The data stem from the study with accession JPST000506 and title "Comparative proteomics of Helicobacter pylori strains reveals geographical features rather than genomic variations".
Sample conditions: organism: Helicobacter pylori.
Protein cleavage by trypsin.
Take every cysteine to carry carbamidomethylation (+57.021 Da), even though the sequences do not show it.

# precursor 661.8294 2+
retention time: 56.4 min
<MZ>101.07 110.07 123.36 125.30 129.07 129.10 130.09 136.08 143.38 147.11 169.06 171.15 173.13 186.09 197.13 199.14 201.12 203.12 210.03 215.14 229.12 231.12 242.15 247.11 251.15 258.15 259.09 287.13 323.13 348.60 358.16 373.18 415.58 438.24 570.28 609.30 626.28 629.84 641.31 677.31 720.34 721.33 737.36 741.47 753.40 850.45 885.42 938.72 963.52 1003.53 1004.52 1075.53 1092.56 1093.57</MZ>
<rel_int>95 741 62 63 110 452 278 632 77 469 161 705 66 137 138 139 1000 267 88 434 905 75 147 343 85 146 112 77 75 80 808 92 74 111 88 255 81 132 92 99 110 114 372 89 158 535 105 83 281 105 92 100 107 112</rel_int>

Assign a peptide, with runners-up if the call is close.
* TAM[+15.9949]HLAMLYQK	probable, 90%

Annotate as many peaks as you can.
147.11 y1
438.24 y3
753.40 y6
1003.53 y8
570.28 b5
641.31 b6
129.10 y1-H2O
130.09 y1-NH3
258.15 y2-NH3
629.84 parent-CH4SO++
101.07 Q immonium
110.07 H immonium
136.08 Y immonium
Another precursor seems to contribute: VEEILQNQGYK [z=2] - b2 229.12, b3 358.16, y5 609.30, y6 737.36, y7 850.45